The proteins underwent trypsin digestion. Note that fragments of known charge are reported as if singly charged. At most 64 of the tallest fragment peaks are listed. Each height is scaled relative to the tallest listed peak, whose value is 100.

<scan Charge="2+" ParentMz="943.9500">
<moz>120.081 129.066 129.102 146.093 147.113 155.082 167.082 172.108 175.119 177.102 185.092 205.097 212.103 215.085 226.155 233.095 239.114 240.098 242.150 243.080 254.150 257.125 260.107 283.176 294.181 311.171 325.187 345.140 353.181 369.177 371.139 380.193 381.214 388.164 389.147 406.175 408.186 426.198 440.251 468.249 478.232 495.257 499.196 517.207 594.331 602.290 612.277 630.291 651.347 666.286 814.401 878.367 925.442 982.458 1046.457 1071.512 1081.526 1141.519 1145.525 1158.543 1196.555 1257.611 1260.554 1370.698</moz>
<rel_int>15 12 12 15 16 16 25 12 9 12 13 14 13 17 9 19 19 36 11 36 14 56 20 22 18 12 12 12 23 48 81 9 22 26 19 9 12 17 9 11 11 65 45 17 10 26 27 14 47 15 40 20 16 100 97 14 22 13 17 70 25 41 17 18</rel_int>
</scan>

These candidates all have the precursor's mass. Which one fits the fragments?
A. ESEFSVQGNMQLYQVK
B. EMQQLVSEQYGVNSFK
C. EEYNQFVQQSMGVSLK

Answer: B (EMQQLVSEQYGVNSFK).

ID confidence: confident
Fragment annotation:
120.081	imm(F)
129.102	y1-H2O
147.113	y1
233.095	a2
242.150	internal-QL
243.080	b2-H2O
257.125	internal-QQ
260.107	internal-MQ
294.181	y2
345.140	internal-SEQ
371.139	b3-H2O
381.214	y3
388.164	internal-MQQ
389.147	b3
478.232	y4-NH3
495.257	y4
499.196	b4-H2O
517.207	b4
594.331	y5
612.277	b5-H2O
630.291	b5
651.347	y6
925.442	y8-NH3
1071.512	y9
1141.519	y10-NH3
1158.543	y10
1257.611	y11
1370.698	y12